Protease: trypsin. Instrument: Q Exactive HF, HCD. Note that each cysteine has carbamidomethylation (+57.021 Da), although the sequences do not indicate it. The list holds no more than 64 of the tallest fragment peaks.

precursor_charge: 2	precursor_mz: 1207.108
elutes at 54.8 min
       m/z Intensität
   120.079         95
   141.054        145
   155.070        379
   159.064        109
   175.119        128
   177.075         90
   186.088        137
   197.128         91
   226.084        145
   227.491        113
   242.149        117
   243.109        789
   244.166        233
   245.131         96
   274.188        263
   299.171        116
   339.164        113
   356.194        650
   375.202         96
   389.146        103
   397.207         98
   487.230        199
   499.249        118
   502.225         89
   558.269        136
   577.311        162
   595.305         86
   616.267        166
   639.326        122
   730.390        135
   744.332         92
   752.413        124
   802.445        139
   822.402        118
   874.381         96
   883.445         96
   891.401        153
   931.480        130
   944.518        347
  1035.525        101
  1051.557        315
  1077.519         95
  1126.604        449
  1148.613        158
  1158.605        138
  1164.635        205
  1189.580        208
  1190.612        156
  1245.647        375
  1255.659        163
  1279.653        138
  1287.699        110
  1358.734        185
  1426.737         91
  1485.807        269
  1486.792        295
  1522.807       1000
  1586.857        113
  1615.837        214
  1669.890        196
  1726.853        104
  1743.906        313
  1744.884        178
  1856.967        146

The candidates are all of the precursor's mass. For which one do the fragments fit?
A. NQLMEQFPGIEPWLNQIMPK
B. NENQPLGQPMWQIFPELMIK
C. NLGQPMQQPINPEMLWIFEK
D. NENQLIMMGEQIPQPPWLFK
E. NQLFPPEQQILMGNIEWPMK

A. For the b and y ions, the match counts are 13 for A, 0 for B, 0 for C, 0 for D and 4 for E.

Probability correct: 0.99
Peak labels:
mz,ion
244.166,y2
375.202,y3
730.390,y6
1126.604,y9
1255.659,y10
1522.807,y13
1669.890,y14
243.109,b2
356.194,b3
487.230,b4
616.267,b5
744.332,b6
891.401,b7
226.084,b2-17
339.164,b3-17
874.381,b7-17
389.146,internal-MEQ
397.207,internal-PGIE
502.225,internal-EQFP
639.326,internal-PWLNQ
752.413,internal-PWLNQI
120.079,imm F